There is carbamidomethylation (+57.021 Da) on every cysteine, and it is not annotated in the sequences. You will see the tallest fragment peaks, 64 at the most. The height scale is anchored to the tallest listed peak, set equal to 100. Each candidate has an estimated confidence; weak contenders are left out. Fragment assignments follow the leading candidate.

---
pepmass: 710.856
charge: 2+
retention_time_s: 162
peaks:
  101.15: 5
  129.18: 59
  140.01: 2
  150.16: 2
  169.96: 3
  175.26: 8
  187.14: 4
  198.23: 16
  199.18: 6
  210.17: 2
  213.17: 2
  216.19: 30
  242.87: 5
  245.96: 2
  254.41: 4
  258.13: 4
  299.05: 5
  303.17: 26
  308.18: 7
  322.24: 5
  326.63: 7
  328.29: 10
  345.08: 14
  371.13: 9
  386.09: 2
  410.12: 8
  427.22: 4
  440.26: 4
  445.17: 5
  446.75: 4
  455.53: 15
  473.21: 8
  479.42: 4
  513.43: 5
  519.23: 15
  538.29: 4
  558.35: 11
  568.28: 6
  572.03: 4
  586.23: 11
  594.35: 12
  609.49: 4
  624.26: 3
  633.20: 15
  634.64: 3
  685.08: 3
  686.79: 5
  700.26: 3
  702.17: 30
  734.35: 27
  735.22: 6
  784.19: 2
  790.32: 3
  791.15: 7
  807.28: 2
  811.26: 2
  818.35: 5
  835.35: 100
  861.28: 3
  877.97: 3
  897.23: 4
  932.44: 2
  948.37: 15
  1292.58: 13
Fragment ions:
mz,ion
101.15,a1
198.23,b2-H2O
216.19,b2
303.17,y2
445.17,a4
473.21,b4
519.23,y4
558.35,a5
568.28,b5-H2O
586.23,b5
594.35,y10-H2O++
633.20,y5
702.17,p-H2O++
734.35,y6
735.22,y6 M+1
818.35,y7-NH3
835.35,y7
948.37,y8
1292.58,y11
Sequence: KSQEITTNSEQR
Estimated confidence: 99%
PTMs: none; Theoretical neutral mass: 1419.6954 Da; Intensity explained: 57%; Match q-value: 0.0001

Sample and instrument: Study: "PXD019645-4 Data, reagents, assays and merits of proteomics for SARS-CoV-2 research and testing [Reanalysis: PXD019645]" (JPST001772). Digestion: trypsin. The instrument was Orbitrap Fusion Lumos. Low-resolution MS/MS; allow 0.5 m/z on fragment masses.